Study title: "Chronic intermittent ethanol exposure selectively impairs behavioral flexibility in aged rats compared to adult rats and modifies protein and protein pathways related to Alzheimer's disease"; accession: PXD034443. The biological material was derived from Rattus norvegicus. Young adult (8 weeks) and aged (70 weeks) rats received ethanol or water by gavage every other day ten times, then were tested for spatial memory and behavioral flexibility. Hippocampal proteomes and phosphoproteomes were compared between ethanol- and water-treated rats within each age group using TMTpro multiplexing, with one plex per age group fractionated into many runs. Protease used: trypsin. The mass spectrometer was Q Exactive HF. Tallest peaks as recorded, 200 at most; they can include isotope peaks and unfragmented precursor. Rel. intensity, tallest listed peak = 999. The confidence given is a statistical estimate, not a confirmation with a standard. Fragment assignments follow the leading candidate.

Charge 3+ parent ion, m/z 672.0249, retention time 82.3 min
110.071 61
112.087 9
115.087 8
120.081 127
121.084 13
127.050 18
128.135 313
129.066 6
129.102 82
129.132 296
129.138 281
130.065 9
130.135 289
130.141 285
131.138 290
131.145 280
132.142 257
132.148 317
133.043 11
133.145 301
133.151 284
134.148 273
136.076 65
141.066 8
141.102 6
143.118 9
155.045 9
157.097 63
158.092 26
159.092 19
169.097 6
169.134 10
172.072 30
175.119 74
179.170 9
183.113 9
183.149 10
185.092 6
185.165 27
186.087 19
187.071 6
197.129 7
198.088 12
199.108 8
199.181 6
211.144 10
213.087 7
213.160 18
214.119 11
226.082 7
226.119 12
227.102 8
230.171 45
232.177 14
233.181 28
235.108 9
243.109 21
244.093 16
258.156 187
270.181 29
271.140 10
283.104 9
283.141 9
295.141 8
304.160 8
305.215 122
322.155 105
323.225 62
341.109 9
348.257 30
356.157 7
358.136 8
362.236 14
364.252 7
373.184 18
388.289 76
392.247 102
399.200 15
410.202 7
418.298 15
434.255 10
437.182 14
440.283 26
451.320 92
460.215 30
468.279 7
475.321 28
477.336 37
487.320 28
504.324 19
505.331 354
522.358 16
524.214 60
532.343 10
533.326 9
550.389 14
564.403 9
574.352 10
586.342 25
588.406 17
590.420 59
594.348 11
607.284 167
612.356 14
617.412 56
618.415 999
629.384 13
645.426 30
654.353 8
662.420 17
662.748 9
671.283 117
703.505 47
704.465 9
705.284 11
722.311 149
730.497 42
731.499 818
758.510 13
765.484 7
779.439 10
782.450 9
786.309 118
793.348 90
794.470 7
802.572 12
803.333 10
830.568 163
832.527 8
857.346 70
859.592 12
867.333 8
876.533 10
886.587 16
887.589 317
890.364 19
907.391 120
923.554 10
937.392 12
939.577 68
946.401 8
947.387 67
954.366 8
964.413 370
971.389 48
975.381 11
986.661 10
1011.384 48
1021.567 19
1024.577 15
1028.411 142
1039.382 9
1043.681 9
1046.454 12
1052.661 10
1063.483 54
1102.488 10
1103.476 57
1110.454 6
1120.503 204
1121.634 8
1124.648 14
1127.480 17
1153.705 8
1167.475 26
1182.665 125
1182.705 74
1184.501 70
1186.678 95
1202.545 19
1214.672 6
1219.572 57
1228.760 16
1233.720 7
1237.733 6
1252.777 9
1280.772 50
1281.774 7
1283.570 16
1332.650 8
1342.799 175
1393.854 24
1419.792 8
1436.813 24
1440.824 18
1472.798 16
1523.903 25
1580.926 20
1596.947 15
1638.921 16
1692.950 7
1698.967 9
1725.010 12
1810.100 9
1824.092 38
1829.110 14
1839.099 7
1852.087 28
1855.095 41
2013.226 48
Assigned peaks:
112.087: Imm-R-NH3
120.081: Imm-F
121.084: Imm-F M+1
128.135: tag reporter
129.102: internal VG-CO
129.132: tag reporter
129.138: tag reporter
130.135: tag reporter
130.141: tag reporter
131.138: tag reporter
131.145: tag reporter
132.142: tag reporter
132.148: tag reporter
133.145: tag reporter
133.151: tag reporter
134.148: tag reporter
157.097: internal VG
158.092: y1-NH3
172.072: internal GN
175.119: y1
185.165: internal IV-CO
186.087: internal NA
187.071: internal AD
213.160: internal IV
214.119: internal GVG
235.108: internal FS
243.109: internal GNA
258.156: y2-CH4SO
270.181: internal IVG
271.140: internal VGN
305.215: intact tag
322.155: y2
358.136: internal GNAD
364.252: a1
373.184: y3-CH4SO
392.247: b1
437.182: y3
460.215: y4-CH4SO
477.336: a2
487.320: b2-H2O
505.331: b2
524.214: y4
590.420: a3
607.284: y5-CH4SO
618.415: b3
703.505: a4
722.311: y6-CH4SO
731.499: b4
786.309: y6
793.348: y7-CH4SO
802.572: a5
830.568: b5
857.346: y7
859.592: a6
887.589: b6
907.391: y8-CH4SO
954.366: y8-NH3
964.413: y9-CH4SO
971.389: y8
986.661: b7
1011.384: y9-NH3
1028.411: y9
1043.681: b8
1063.483: y10-CH4SO
1110.454: y10-NH3
1120.503: y11-CH4SO
1127.480: y10
1167.475: y11-NH3
1184.501: y11
1219.572: y12-CH4SO
1228.760: b10
1283.570: y12
1332.650: y13-CH4SO
Ranking:
1) (tmtpro)-SIIIVGVGNADFSDM(ox)R [firm, 99%]
Calculated monoisotopic mass: 2013.0526 Da | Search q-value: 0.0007 | Protein: Copine-6 (Cpne6, A6KH05) | Position in protein: 465-480 | Observed mass: 2013.053 Da | Order not fixed by the main ion series: D11-F12